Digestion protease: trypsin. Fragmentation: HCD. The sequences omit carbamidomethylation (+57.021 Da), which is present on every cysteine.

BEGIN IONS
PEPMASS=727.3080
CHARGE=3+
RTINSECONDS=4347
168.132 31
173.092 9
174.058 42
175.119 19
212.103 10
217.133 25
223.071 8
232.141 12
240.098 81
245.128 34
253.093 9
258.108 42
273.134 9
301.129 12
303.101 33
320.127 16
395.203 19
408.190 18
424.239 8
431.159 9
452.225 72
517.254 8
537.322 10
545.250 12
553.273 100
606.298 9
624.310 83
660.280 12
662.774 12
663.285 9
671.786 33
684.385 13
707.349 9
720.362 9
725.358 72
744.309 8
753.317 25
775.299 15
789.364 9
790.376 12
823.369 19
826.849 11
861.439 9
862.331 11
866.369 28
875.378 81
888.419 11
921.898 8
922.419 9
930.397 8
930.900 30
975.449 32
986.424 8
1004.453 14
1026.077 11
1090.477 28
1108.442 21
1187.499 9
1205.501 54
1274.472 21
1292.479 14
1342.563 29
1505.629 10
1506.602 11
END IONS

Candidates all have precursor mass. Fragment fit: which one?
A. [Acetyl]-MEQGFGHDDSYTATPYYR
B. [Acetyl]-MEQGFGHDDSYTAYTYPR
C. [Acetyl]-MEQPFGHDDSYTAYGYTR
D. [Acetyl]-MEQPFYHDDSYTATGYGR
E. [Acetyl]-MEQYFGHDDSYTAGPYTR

Select D ([Acetyl]-MEQPFYHDDSYTATGYGR).

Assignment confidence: high, 99%
Annotation:
m/z 173.092: int TA
m/z 174.058: b1
m/z 175.119: y1
m/z 217.133: int PF-CO
m/z 232.141: y2
m/z 240.098: int EQ-H2O
m/z 245.128: int PF
m/z 253.093: int HD
m/z 258.108: int EQ
m/z 273.134: int YH-CO
m/z 301.129: int YH
m/z 303.101: b2
m/z 395.203: y3
m/z 408.190: int PFY
m/z 431.159: b3
m/z 452.225: y4
m/z 545.250: int PFYH
m/z 553.273: y5
m/z 606.298: y6-H2O
m/z 624.310: y6
m/z 660.280: int PFYHD
m/z 662.774: y12-H2O^2
m/z 671.786: y12^2
m/z 707.349: y7-H2O
m/z 725.358: y7
m/z 744.309: y13-H2O^2
m/z 753.317: y13^2
m/z 775.299: int PFYHDD
m/z 826.849: y14^2
m/z 866.369: y15-H2O^2
m/z 875.378: y15^2
m/z 888.419: y8
m/z 930.397: y16-H2O^2
m/z 930.900: y16-NH3^2
m/z 975.449: y9
m/z 1090.477: y10
m/z 1187.499: y11-H2O
m/z 1205.501: y11
m/z 1274.472: b10-H2O
m/z 1292.479: b10
m/z 1342.563: y12
m/z 1505.629: y13